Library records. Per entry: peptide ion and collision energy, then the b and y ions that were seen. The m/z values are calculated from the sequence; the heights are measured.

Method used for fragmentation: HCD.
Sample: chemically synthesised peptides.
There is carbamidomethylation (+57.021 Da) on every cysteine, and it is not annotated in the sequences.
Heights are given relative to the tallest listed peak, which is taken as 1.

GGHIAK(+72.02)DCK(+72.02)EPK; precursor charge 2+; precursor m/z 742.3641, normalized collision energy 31
{848.382, 0.019} <y6>
{751.373, 0.053} <b7>
{733.355, 0.066} <y5>
{713.853, 0.103} <y11++>
{636.346, 0.222} <b6>
{620.785, 0.009} <b10++>
{616.813, 0.012} <y9++>
{573.324, 0.011} <y4>
{436.230, 0.075} <b5>
{424.695, 0.026} <y6++>
{376.190, 0.070} <b7++>
{373.208, 0.031} <y3>
{365.193, 0.082} <b4>
{252.109, 0.477} <b3>
{244.166, 1.000} <y2>
{147.113, 0.311} <y1>
{115.050, 0.027} <b2>

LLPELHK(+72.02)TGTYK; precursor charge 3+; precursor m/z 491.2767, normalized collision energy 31
{1148.595, 0.026} <y9>
{1019.552, 0.079} <y8>
{906.468, 0.105} <y7>
{769.409, 0.134} <y6>
{679.869, 0.038} <y11++>
{623.327, 1.000} <y10++>
{574.801, 0.122} <y9++>
{569.293, 0.077} <y5>
{510.280, 0.117} <y8++>
{468.245, 0.052} <y4>
{453.738, 0.072} <y7++>
{453.271, 0.010} <b4>
{385.208, 0.024} <y6++>
{324.228, 0.002} <b3>
{310.176, 0.108} <y2>
{227.175, 0.196} <b2>
{206.116, 0.003} <y3++>
{147.113, 0.206} <y1>

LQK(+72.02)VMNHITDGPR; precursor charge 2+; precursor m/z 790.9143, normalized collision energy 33
{1339.679, 0.339} <y11>
{1252.635, 0.097} <b10>
{1139.563, 0.343} <y10>
{1040.494, 0.628} <y9>
{1036.561, 0.055} <b8>
{923.477, 0.104} <b7>
{909.454, 0.272} <y8>
{795.411, 0.203} <y7>
{670.343, 0.213} <y11++>
{658.352, 0.155} <y6>
{570.285, 0.074} <y10++>
{545.268, 0.222} <y5>
{541.334, 0.090} <b4>
{444.220, 0.057} <y4>
{442.266, 0.539} <b3>
{329.193, 1.000} <y3>
{242.150, 0.196} <b2>
{175.119, 0.275} <y1>

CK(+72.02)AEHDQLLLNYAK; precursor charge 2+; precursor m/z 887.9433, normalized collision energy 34
{1414.733, 0.476} <y12>
{1343.695, 0.286} <y11>
{1214.653, 0.411} <y10>
{1077.594, 0.311} <y9>
{962.567, 0.158} <y8>
{834.508, 0.130} <y7>
{807.928, 0.105} <y13++>
{721.424, 0.368} <y6>
{707.870, 0.118} <y12++>
{608.340, 0.658} <y5>
{607.830, 0.116} <y10++>
{495.256, 0.832} <y4>
{381.213, 0.831} <y3>
{218.150, 1.000} <y2>
{147.113, 0.806} <y1>

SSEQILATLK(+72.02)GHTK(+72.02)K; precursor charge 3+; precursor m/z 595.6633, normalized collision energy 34
{1353.810, 0.059} <y11>
{1240.726, 0.354} <y10>
{1127.642, 0.647} <y9>
{1056.605, 0.722} <y8>
{955.557, 0.495} <y7>
{842.473, 0.949} <y6>
{805.959, 0.034} <y13++>
{729.378, 0.058} <b7>
{677.409, 0.250} <y11++>
{642.357, 1.000} <y5>
{620.867, 0.539} <y10++>
{585.336, 0.238} <y4>
{564.325, 0.736} <y9++>
{545.257, 0.130} <b5>
{528.806, 0.556} <y8++>
{478.282, 0.221} <y7++>
{448.277, 0.301} <y3>
{432.173, 0.359} <b4>
{421.740, 0.211} <y6++>
{347.229, 0.216} <y2>
{321.682, 0.022} <y5++>
{304.114, 0.122} <b3>
{175.071, 0.308} <b2>
{147.113, 0.414} <y1>

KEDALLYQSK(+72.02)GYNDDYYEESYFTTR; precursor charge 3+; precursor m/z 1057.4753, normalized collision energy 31
{1922.771, 0.069} <y15>
{1865.750, 0.010} <y14>
{1812.829, 0.011} <b15>
{1702.687, 0.072} <y13>
{1588.644, 0.204} <y12>
{1473.617, 0.027} <y11>
{1468.732, 0.020} <b12>
{1399.627, 0.053} <y22++>
{1397.606, 0.006} <b22++>
{1358.590, 0.241} <y10>
{1305.668, 0.057} <b11>
{1251.024, 0.033} <y19++>
{1248.647, 0.113} <b10>
{1242.540, 0.088} <b20++>
{1195.527, 0.706} <y9>
{1169.493, 0.008} <y18++>
{1061.947, 0.110} <y16++>
{1032.463, 1.000} <y8>
{961.499, 0.459} <b8>
{903.421, 0.496} <y7>
{849.404, 0.018} <b14++>
{833.440, 0.465} <b7>
{791.891, 0.010} <b13++>
{774.378, 0.629} <y6>
{737.312, 0.072} <y11++>
{687.346, 0.264} <y5>
{670.377, 0.583} <b6>
{624.827, 0.034} <b10++>
{557.293, 0.608} <b5>
{524.283, 0.281} <y4>
{516.735, 0.014} <y8++>
{481.253, 0.033} <b8++>
{444.209, 0.132} <b4>
{417.224, 0.032} <b7++>
{377.214, 0.355} <y3>
{373.172, 0.103} <b3>
{335.692, 0.044} <b6++>
{276.167, 0.184} <y2>
{258.145, 0.154} <b2>
{175.119, 0.263} <y1>

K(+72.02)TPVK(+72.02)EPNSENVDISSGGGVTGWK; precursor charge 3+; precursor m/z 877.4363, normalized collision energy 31
{1505.723, 0.078} <y15>
{1467.733, 0.010} <b12>
{1368.664, 0.009} <b11>
{1262.638, 0.020} <y13>
{1254.621, 0.145} <b10>
{1163.569, 0.112} <y12>
{1125.579, 0.114} <b9>
{1116.543, 0.095} <y21++>
{1070.524, 0.126} <b20++>
{992.479, 0.014} <b18++>
{935.458, 0.398} <y10>
{935.457, 0.398} <b16++>
{924.504, 0.017} <b7>
{902.429, 0.113} <y18++>
{848.426, 0.060} <y9>
{848.425, 0.060} <b14++>
{827.451, 0.286} <b6>
{791.883, 0.185} <b13++>
{761.394, 0.428} <y8>
{698.408, 0.138} <b5>
{582.288, 0.036} <y12++>
{524.775, 0.049} <y11++>
{498.292, 0.151} <b4>
{491.261, 0.180} <y4>
{462.755, 0.052} <b7++>
{414.229, 0.041} <b6++>
{390.214, 0.037} <y3>
{333.192, 0.068} <y2>
{302.171, 0.164} <b2>
{147.113, 1.000} <y1>